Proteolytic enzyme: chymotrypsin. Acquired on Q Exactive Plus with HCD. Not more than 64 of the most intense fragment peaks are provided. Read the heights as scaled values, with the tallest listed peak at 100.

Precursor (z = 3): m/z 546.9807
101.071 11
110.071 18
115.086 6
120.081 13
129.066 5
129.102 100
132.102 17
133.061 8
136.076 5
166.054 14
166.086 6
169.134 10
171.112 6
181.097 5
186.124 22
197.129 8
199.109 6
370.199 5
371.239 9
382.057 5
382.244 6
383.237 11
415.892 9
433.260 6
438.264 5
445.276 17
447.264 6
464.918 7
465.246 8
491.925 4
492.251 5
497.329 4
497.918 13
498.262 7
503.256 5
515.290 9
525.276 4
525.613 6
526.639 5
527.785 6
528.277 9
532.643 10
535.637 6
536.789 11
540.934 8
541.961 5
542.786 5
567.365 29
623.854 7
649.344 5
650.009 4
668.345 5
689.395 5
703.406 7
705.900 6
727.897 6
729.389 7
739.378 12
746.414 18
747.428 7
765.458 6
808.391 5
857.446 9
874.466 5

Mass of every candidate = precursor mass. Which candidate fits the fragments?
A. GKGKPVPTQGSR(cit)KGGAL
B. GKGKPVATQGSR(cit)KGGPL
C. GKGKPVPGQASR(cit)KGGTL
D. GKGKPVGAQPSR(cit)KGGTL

A, that is, GKGKPVPTQGSR(cit)KGGAL.

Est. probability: 0.90
Peak identities:
mz,ion
101.071,imm(Q)
132.102,y1+
186.124,b2+
371.239,b4+
382.244,GKPV internal
383.237,b8++
445.276,y5+
447.264,b9++
527.785,y11-H2O++
528.277,y11-NH3++
536.789,y11++
567.365,b6+
689.395,y7+
729.389,y8-NH3+
746.414,y8+
765.458,b8+
857.446,y9-NH3+
874.466,y9+